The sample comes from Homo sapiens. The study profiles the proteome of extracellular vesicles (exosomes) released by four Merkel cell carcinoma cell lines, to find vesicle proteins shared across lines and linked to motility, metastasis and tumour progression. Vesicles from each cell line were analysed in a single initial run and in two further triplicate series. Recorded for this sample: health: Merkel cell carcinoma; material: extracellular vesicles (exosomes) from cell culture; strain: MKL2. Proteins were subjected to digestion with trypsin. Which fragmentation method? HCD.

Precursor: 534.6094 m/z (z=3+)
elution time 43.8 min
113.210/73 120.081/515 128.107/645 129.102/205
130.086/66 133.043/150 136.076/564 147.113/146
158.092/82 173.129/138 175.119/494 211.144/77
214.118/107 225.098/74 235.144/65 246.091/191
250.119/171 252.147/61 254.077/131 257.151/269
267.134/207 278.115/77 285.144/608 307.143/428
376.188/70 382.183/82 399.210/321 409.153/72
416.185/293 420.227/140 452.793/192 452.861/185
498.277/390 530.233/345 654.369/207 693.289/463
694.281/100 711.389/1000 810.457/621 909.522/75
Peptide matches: {"(ac)-LEMNYVVGGVVSHR": "very strong, 99%"}
PTMs: acetylation on the N-terminus; Matched intensity: 73%; Cleavages seen: 10 of 13; Protein match: Fibulin-1 (FBLN1, P23142); Residues whose order the peaks leave open: L1-E2, G9-V10, S12-H13
Fragment annotation: 175.12 (y1); 399.21 (y3); 498.28 (y4); 654.37 (y6); 711.39 (y7); 810.46 (y8); 909.52 (y9); 285.14 (b2); 416.19 (b3); 530.23 (b4); 693.29 (b5); 158.09 (y1-NH3); 382.18 (y3-NH3); 267.13 (b2-H2O); 128.11 (a1); 257.15 (a2); 214.12 (int VGG); 225.10 (int SH); 246.09 (int MN); 250.12 (int NY-CO); 278.12 (int NY); 409.15 (int MNY); 136.08 (Imm-Y)